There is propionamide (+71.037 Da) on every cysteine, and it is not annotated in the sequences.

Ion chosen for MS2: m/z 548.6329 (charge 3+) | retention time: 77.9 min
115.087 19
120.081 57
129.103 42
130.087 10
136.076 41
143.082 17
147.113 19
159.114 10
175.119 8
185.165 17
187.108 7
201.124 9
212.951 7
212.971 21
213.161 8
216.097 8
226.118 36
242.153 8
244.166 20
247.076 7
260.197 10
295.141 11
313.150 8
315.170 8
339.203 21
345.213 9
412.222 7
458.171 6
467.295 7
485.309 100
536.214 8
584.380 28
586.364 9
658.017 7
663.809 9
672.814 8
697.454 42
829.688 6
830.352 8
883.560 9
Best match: AAMDFPGASVIVPQLK
Estimated probability: 0.99
Chemical formula: C75H122N18O21S
Error: +1.0 ppm
Bond coverage: 8 of 15
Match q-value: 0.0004
Source protein: Aminomethyltransferase, mitochondrial (AMT, P25285)
Taxon: Bos taurus
Residues whose order the peaks leave open: M3-F5, P6-A8, S9-V10, P13-Q14
Fragment assignments:
115.087 19 a2+
120.081 57 imm F
129.103 42 y1-H2O+
130.087 10 y1-NH3+
136.076 41 ?
143.082 17 b2+
147.113 19 y1+
159.114 10 internal SV-CO
175.119 8 ?
185.165 17 internal VI-CO
187.108 7 internal SV
201.124 9 ?
212.951 7 ?
212.971 21 ?
213.161 8 internal VI
216.097 8 internal GAS
226.118 36 internal PQ
242.153 8 ?
244.166 20 ?
247.076 7 internal MD
260.197 10 y2+
295.141 11 ?
313.150 8 internal PGAS
315.170 8 ?
339.203 21 internal PQL
345.213 9 ?
412.222 7 internal PGASV
458.171 6 ?
467.295 7 y4-H2O+
485.309 100 y4+
536.214 8 b5+
584.380 28 y5+
586.364 9 ?
658.017 7 ?
663.809 9 ?
672.814 8 ?
697.454 42 y6+
829.688 6 ?
830.352 8 b9-H2O+
883.560 9 y8+

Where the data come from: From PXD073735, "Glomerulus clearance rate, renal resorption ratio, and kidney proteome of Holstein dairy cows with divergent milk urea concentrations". Taxon: Bos taurus. The proteins underwent trypsin digestion. Measured on Q Exactive HF.